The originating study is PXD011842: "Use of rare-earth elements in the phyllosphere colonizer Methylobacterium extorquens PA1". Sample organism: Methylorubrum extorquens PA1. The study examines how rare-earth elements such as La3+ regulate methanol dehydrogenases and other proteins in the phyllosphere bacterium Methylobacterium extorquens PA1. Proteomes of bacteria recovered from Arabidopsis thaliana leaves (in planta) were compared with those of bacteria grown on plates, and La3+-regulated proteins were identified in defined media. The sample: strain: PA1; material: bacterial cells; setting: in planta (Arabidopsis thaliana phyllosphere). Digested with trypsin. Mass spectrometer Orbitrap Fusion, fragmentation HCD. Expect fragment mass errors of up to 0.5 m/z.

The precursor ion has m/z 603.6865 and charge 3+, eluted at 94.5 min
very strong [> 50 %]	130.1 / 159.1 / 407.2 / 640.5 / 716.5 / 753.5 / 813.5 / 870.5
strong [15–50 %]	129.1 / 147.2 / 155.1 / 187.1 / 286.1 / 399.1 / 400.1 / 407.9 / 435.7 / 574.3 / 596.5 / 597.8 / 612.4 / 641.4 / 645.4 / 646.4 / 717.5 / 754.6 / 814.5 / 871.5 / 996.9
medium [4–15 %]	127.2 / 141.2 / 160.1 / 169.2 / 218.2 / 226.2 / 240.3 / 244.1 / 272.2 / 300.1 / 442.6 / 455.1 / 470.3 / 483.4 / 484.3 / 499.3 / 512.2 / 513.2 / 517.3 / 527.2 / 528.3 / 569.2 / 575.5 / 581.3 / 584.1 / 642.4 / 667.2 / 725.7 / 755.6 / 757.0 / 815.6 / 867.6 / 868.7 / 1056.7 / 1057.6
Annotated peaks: 147.2 y1, 218.2 y2, 517.3 y4, 574.3 y5, 645.4 y6, 716.5 y7, 813.5 y8, 407.2 y8++, 870.5 y9, 435.7 y9++, 1056.7 y10, 640.5 b6, 753.5 b7, 470.3 b8++, 129.1 y1-H2O, 130.1 y1-NH3, 612.4 a6, 597.8 prec-H2O+++, 159.1 Imm-W, 641.4 b6 isotope, 717.5 y7 isotope, 814.5 y8 isotope, 871.5 y9 isotope, 1057.6 y10 isotope
Potential peptides: {"KIDVAILWGPAAGWLAK": 0.99}
Modified residues: none
Monoisotopic mass: 1808.0349 Da
Intensity explained: 61%
Bond coverage: 10 of 16
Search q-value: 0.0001